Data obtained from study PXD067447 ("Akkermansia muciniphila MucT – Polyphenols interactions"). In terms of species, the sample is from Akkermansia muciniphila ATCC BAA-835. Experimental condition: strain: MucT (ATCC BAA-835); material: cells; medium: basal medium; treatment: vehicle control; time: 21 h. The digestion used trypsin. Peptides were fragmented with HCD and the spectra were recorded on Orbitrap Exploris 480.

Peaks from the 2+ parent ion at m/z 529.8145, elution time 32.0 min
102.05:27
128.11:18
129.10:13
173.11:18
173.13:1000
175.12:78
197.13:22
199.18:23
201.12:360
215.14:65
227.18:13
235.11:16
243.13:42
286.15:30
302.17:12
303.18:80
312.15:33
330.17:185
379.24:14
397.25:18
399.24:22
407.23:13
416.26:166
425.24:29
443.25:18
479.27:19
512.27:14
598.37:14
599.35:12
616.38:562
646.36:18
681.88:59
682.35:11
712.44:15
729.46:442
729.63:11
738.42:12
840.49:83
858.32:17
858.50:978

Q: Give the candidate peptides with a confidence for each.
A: SIELSLLQR
Certainty: firm

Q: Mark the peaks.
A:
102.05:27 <immonium E>
128.11:18 <n/a>
129.10:13 <n/a>
173.11:18 <n/a>
173.13:1000 <a2>
175.12:78 <y1>
197.13:22 <n/a>
199.18:23 <int LL-28>
201.12:360 <b2>
215.14:65 <int IE-28>
227.18:13 <int LL>
235.11:16 <n/a>
243.13:42 <int IE>
286.15:30 <y2-17>
302.17:12 <a3>
303.18:80 <y2>
312.15:33 <b3-18>
330.17:185 <b3>
379.24:14 <n/a>
397.25:18 <n/a>
399.24:22 <n/a>
407.23:13 <n/a>
416.26:166 <y3>
425.24:29 <b4-18>
443.25:18 <b4>
479.27:19 <n/a>
512.27:14 <b5-18>
598.37:14 <y5-18>
599.35:12 <y5-17>
616.38:562 <y5>
646.36:18 <n/a>
681.88:59 <n/a>
682.35:11 <n/a>
712.44:15 <n/a>
729.46:442 <y6>
729.63:11 <n/a>
738.42:12 <n/a>
840.49:83 <y7-18>
858.32:17 <n/a>
858.50:978 <y7>

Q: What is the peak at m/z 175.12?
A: m/z 175.12 is due to y1, that is, the last residue (R), charge 1+.

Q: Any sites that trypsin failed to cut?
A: None present.